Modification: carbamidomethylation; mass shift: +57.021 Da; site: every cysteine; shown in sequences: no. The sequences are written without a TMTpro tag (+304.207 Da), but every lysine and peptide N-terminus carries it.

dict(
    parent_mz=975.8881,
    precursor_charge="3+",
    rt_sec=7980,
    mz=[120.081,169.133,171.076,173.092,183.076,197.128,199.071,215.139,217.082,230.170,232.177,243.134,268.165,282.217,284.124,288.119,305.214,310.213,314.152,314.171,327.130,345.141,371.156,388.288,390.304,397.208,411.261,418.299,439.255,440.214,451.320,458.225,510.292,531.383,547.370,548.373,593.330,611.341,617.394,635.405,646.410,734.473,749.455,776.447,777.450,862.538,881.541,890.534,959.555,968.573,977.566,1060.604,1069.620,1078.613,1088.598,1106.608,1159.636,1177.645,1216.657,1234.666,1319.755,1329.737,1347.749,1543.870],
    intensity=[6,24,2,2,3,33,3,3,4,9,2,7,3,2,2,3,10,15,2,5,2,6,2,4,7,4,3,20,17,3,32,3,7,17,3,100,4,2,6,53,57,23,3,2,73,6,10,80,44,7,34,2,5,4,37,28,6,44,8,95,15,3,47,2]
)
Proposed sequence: LIDMLSEAGLPVIEATSFVSPK
Confidence in the match: 99%
Elemental formula: C121[13C]14H223N25[15N]4O39S; Theoretical neutral mass: 2924.6430 Da; Mass error: -0.2 ppm; Matched intensity: 95%; Bond coverage: 18 of 21; Measured neutral mass: 2924.642 Da; Residues whose order the peaks leave open: P11-V12, I13-A15
Peak identities: 451.32 (y1 +K), 548.37 (y2 +P), 635.41 (y3 +S), 734.47 (y4 +V), 881.54 (y5 +F), 968.57 (y6 +S), 1069.62 (y7 +T), 418.30 (b1 +L), 531.38 (b2 +I), 646.41 (b3 +D), 777.45 (b4 +M), 890.53 (b5 +L), 977.57 (b6 +S), 1106.61 (b7 +E), 1177.65 (b8 +A), 1234.67 (b9 +G), 1347.75 (b10 +L), 1543.87 (b12 +PV), 617.39 (y3-H2O), 959.56 (b6-H2O), 1088.60 (b7-H2O), 1159.64 (b8-H2O), 1216.66 (b9-H2O), 1329.74 (b10-H2O), 390.30 (a1), 749.46 (a4), 862.54 (a5), 1078.61 (a7), 1319.76 (a10), 169.13 (PV-CO internal), 173.09 (AT internal), 197.13 (PV internal), 199.07 (SE-H2O internal), 215.14 (IE-CO internal), 217.08 (SE internal), 243.13 (IE internal), 268.17 (GLP internal), 288.12 (SEA internal), 310.21 (LPV internal), 314.17 (IEA internal), 345.14 (SEAG internal), 439.26 (PVIE internal), 510.29 (PVIEA internal), 611.34 (PVIEAT internal), 120.08 (immonium F), 305.21 (cleaved tag)

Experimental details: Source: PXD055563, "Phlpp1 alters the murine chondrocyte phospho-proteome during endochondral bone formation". The sample under study is from Mus musculus. Enzymatic digestion was performed using trypsin. The measurements were made on Orbitrap Fusion Lumos.